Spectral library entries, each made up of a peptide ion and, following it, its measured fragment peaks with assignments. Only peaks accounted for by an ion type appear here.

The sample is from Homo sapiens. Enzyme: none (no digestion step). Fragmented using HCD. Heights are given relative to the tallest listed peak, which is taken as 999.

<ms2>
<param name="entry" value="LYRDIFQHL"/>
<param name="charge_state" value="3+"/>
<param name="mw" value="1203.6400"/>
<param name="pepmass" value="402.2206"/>
<MZ>661.358 633.367 548.283 546.283 544.286 520.287 435.199 413.193 380.193 379.209 274.645 269.161 251.150 249.160 136.076 120.081 110.071 101.071</MZ>
<abundance>39 52 318 50 39 159 253 41 92 48 62 435 77 41 194 297 999 109</abundance>
<ion>"b5" "a5" "b4" "y8²⁺" "y4" "a4" "int. YRD" "int. FQH" "y3-NH3" "y3-H2O" "b4²⁺" "y2" "y2-H2O" "a2" "imm. Y" "imm. F" "imm. H" "imm. Q"</ion>
</ms2>
Match probability: 0.99

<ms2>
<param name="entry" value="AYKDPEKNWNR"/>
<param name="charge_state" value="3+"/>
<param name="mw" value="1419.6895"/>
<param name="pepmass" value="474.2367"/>
<MZ>1058.511 943.477 846.430 717.387 589.292 472.237 463.726 407.196 289.163 244.131 213.086 207.114 175.120 136.076</MZ>
<abundance>130 606 309 294 353 419 108 104 178 217 118 341 277 999</abundance>
<ion>"y8" "y7" "y6" "y5" "y4" "y7²⁺" "y7-NH3²⁺" "int. YKD" "y2" "int. KD" "int. DP" "a2" "y1" "imm. Y"</ion>
</ms2>
Match probability: 0.99

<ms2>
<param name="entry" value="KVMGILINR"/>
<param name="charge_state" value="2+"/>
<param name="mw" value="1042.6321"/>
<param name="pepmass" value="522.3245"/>
<MZ>915.543 816.475 685.435 515.333 402.247 385.221 302.154 272.136 228.171 211.146 200.177 175.120 158.091 101.108</MZ>
<abundance>563 999 301 130 74 50 117 111 59 50 70 146 41 106</abundance>
<ion>"y8" "y7" "y6" "y4" "y3" "y3-NH3" "int. MGI" "y2-NH3" "b2" "b2-NH3" "a2" "y1" "y1-NH3" "a1"</ion>
</ms2>
Match probability: 0.99

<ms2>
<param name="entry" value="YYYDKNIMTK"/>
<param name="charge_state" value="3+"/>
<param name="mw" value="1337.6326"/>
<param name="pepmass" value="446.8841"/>
<MZ>1012.521 849.459 734.421 606.335 521.236 492.285 407.194 379.202 358.174 299.139 248.161 244.130 230.150 228.134 200.139 147.113 136.076 130.087 129.102 104.053</MZ>
<abundance>26 25 15 30 31 16 16 43 17 143 99 34 20 25 20 61 999 37 102 21</abundance>
<ion>"y8" "y7" "y6" "y5" "int. YDKN" "y4" "int. YDK" "y3" "int. DKN" "a2" "y2" "int. DK" "y2-H2O" "int. NI" "int. NI-CO" "y1" "imm. Y" "y1-NH3" "y1-H2O" "imm. M"</ion>
</ms2>
Match probability: 0.99